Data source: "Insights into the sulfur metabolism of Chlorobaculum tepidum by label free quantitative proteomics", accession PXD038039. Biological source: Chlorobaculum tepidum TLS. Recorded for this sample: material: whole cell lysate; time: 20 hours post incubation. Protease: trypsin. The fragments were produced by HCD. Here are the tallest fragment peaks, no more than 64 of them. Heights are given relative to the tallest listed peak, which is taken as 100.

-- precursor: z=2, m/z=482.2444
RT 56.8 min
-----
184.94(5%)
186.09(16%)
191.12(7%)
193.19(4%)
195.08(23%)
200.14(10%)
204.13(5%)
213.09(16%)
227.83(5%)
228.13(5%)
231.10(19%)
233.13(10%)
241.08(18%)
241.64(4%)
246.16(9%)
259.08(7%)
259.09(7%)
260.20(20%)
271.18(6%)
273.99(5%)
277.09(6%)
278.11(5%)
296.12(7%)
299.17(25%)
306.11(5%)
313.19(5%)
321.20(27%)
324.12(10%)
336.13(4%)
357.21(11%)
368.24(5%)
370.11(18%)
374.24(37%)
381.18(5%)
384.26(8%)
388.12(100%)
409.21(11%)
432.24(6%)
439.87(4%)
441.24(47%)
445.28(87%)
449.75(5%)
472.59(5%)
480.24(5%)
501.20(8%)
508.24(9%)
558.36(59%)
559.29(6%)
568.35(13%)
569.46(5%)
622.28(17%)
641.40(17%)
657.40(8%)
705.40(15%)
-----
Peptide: EEM[Oxidation]LANIK (99%)
Molecular formula: C40H70N10O15S | Share of listed intensity explained: 59% | From protein: 30S ribosomal protein S1 (rpsA, Q8KFN4) | Protein's organism: Chlorobaculum tepidum | Measured neutral mass: 962.474 Da | Stretches of unproven order: I7-K8
Peak assignments: {"186.09": "internal AN", "200.14": "internal NI-CO", "228.13": "internal NI", "231.10": "a2", "241.08": "b2-H2O", "259.08": "internal EM[Oxidation]-H2O", "259.09": "b2", "260.20": "y2", "277.09": "internal EM[Oxidation]", "299.17": "internal LAN", "357.21": "y3-NH3", "374.24": "y3", "388.12": "b3-H2O", "409.21": "y7-NH3(2+)", "445.28": "y4", "501.20": "b4-H2O", "558.36": "y5", "641.40": "y6-CH4SO", "705.40": "y6"}